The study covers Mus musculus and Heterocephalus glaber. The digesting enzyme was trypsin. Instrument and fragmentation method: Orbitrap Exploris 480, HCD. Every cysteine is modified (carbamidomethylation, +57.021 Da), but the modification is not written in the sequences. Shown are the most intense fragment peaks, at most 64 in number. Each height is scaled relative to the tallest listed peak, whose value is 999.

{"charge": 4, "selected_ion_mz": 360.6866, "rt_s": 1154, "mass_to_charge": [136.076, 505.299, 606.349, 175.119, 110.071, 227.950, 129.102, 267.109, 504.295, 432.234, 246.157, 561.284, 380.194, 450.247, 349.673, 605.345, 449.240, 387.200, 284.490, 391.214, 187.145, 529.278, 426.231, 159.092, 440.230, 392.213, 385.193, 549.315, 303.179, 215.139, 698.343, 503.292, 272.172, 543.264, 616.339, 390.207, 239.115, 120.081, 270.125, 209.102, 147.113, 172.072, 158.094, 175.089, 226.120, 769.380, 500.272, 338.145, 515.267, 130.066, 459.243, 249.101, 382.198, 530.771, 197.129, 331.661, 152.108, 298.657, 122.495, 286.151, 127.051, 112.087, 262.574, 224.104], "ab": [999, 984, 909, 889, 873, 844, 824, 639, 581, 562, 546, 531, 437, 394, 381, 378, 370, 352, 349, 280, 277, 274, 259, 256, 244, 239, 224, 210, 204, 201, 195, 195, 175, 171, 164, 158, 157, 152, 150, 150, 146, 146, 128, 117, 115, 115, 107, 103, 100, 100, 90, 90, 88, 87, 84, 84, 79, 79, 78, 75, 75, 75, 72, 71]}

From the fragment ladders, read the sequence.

A neutral mass of 1438.717 Da follows from the precursor at m/z 360.6866 with charge 4+.

The y-ion series, read from the C-terminus, with a start of 19.018 (water plus a proton):
y1 175.119: +156.101 = R
y2 246.157: +71.038 = A
y3 432.234: +186.077 = W
y4 561.284: +129.050 = E
y5 698.343: +137.059 = H
y6 769.380: +71.037 = A
How far from the last y ion to MH+? 670.34 = unidentified residues

From a start of one proton (1.007), the b ions read from the N-terminal end:
b2 267.109: +266.102 = a gap, perhaps E + H
b3 380.194: +113.085 = L/I
b4 543.264: +163.070 = Y

Given the precursor mass, the b ion at 543.264 and the y ion at 769.380 break bonds that are 128.09 apart: K

Result: (266.102 Da)LYKAHEWAR, incomplete where a mass is shown. Mass does not tell L from I, so L stands for either.

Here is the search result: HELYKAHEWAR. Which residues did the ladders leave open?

266.102: HE, 266.102 by calculation
Whole peptide: calculated 1438.711 Da, measured 1438.717.

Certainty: confident
Ion assignments:
ion	m/z
imm H	110.071
imm R-NH3	112.087
imm Y	136.076
y1-NH3	158.094
imm W	159.092
y1	175.119
a2	239.115
y2	246.157
b2-H2O	249.101
b2	267.109
int AHE	338.145
y5++	349.673
b3	380.194
y6++	385.193
y3	432.234
b7++	440.230
y7++	449.240
y8++	530.771
b4	543.264
y4	561.284
y5	698.343
y6	769.380